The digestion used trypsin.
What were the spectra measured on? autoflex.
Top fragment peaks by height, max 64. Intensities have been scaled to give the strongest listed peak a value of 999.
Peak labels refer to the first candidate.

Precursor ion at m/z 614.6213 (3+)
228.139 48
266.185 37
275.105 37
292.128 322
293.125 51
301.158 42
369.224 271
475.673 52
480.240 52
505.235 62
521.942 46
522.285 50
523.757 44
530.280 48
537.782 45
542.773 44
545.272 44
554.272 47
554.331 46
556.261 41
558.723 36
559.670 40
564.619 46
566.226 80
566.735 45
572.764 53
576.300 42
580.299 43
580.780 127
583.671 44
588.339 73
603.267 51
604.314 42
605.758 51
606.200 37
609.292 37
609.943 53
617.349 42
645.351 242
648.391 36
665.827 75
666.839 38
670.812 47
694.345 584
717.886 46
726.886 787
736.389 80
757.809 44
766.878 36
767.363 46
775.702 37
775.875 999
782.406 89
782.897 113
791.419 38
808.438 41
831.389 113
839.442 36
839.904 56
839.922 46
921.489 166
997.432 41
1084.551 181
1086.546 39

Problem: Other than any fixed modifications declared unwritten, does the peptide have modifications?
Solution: Yes: phosphorylation on T13.

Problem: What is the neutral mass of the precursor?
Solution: The m/z less the proton mass (1.00728), all multiplied by 3, is 1840.842 Da.

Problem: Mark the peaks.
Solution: 369.224 y3, 480.240 y8^2, 523.757 y9^2, 580.780 y10^2, 665.827 y12^2, 694.345 y13^2, 775.875 y14^2, 839.904 y15^2, 292.128 b2, 588.339 y11-98^2, 645.351 y13-98^2, 726.886 y14-98^2, 767.363 y14-17^2, 831.389 y15-17^2, 275.105 b2-17

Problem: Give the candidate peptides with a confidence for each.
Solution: YQYGGLNSGRPVT[Phospho]PPR
Confidence: high
Other candidates: none

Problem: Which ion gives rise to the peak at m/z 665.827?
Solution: The m/z 665.827 peak is y12^2, meaning the last 12 residues (GLNSGRPVTPPR), charge 2+.

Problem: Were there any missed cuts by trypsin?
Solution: No site was missed.

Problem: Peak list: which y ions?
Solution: y3, y8, y9, y10, y12, y13, y14 and y15.

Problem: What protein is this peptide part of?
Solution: Serine/threonine-protein phosphatase PP1-beta catalytic subunit (PPP1CB, P62140), residues 304 to 319.